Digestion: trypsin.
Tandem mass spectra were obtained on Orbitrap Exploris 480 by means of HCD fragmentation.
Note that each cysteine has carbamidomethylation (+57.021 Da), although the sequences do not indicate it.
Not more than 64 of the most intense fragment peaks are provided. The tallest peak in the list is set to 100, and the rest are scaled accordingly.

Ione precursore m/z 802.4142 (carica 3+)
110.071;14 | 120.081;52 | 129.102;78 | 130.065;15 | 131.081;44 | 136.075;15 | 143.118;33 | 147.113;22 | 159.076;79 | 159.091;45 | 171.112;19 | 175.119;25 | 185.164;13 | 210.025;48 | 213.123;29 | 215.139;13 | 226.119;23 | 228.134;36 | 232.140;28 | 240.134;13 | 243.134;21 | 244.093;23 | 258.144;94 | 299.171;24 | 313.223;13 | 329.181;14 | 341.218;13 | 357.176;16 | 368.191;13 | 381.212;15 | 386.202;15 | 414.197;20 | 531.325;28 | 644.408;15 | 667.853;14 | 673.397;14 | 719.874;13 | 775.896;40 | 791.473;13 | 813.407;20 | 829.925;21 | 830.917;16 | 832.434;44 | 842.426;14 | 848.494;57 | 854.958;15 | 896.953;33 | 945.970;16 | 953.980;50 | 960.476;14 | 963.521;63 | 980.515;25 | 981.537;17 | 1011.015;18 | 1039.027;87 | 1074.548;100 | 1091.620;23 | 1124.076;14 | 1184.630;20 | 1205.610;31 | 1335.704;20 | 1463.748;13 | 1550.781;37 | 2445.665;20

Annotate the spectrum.
y(1) +R at 175.12, y(2) +G at 232.14, y(5) +SLV at 531.33, y(6) +I at 644.41, y(7) +F at 791.47, y(8) +G at 848.49, y(9) +N(deam) at 963.52, y(10) +K at 1091.62, y(12)(2+) +NE at 667.85, y(13) +E at 1463.75, y(14) +S at 1550.78, y(14)(2+) at 775.90, y(15)(2+) +I at 832.43, y(16)(2+) +E at 896.95, y(17)(2+) +N at 953.98, y(19)(2+) +GL at 1039.03, y(20)(2+) +A at 1074.55, y(21)(2+) +V at 1124.08, b(2) +SA at 159.08, b(3) +V at 258.14, b(4) +A at 329.18, b(5) +G at 386.20, b(3)-H2O at 240.13, b(5)-H2O at 368.19, a(2) at 131.08, internal AV-CO at 143.12, internal AV at 171.11, internal EI-CO at 215.14, internal LN at 228.13, internal EI at 243.13, internal NE at 244.09, internal AVAG at 299.17, internal VAGL at 341.22, internal LNE at 357.18, internal GLNE at 414.20, F immonium at 120.08

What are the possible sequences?
SAVAGLNEISENEKN(deam)GFISLVGR 0.99

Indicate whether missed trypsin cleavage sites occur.
Uncut after K14; total 1.

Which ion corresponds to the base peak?
The annotation at m/z 1074.548 is y(20)(2+), which stands for the last 20 residues (AGLNEISENEKNGFISLVGR), charge 2+.

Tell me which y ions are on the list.
y1, y2, y5, y6, y7, y8, y9, y10, y12, y13, y14, y15, y16, y17, y19, y20 and y21.